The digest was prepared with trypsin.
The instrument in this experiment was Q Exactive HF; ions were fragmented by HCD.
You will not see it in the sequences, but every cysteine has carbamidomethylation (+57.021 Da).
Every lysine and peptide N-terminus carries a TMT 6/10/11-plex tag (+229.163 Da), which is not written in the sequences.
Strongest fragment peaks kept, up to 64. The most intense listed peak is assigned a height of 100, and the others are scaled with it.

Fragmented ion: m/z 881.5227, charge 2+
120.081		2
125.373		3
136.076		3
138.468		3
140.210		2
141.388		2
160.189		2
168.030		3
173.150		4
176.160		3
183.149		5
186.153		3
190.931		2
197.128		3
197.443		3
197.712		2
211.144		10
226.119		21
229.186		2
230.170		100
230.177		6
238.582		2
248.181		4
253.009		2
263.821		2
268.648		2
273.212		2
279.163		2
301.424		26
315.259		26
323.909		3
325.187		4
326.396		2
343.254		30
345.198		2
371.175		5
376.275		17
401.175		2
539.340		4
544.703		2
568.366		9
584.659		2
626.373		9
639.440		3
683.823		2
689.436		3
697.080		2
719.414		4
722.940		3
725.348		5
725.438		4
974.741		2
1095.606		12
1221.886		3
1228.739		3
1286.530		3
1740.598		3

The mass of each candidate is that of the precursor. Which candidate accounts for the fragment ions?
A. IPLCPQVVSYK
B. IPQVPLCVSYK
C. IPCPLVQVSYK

Option B. Matches (b and y ions) = 5 for A, 7 for B and 5 for C.

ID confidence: almost certain
Annotation:
136.076	imm(Y)
230.170	cleaved tag
315.259	a1
325.187	int(PQV)
343.254	b1
371.175	int(PLC)
376.275	y1
539.340	y2
568.366	b3
626.373	y3
725.438	y4
1095.606	y7